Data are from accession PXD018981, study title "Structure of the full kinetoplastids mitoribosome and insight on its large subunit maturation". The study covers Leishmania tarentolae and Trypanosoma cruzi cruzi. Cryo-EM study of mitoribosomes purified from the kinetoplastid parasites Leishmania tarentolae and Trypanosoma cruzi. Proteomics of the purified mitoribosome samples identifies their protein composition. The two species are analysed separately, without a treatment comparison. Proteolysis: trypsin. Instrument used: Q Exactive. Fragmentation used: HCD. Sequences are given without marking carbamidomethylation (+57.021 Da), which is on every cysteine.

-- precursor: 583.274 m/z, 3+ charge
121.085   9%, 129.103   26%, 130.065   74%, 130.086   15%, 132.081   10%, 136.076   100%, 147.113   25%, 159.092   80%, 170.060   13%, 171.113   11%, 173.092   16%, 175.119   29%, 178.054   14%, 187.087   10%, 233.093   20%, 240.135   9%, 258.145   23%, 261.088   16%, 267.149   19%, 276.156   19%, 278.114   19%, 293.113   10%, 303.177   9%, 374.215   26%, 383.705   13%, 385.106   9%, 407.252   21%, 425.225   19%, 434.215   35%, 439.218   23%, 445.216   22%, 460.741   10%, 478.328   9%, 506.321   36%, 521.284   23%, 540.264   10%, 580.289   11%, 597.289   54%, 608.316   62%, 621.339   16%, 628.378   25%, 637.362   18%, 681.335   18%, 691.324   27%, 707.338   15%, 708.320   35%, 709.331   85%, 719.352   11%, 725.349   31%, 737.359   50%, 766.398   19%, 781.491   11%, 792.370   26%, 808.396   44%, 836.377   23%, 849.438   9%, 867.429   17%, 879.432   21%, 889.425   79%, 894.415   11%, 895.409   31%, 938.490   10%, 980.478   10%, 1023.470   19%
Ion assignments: 136.076 (Y immonium), 709.331 (b5), 159.092 (W immonium), 597.289 (y5), 434.215 (b3-17), 708.320 (y6-17), 895.409 (b6), 725.349 (y6), 691.324 (b5-18), 129.103 (y1-18), 147.113 (y1), 836.377 (y7-17), 439.218 (y3), 258.145 (y2-18), 276.156 (y2), 267.149 (a2), 1023.470 (b7), 681.335 (a5), 130.086 (y1-17), 707.338 (y6-18), 580.289 (b4), 293.113 (internal-YE), 540.264 (y4)
ID: FFREEWQQGTYEK [secure, 99%]
Modified residues: none
Elemental formula: C81H110N20O24
Monoisotopic mass: 1746.8002 Da
Backbone bonds with an ion: 9 of 12
Taxon: Leishmania tarentolae
Measured neutral mass: 1746.800 Da
Probable second peptide in the scan: LRHVMETAAESFAQR, 3+, precursor 582.63. Ions: 175.119 (y1), 303.177 (y2), 374.215 (y3), 407.252 (b3), 506.321 (b4), 521.284 (y4), 608.316 (y5), 637.362 (b5), 737.359 (y6), 766.398 (b6), 808.396 (y7), 879.432 (y8), 938.490 (b8), 980.478 (y9)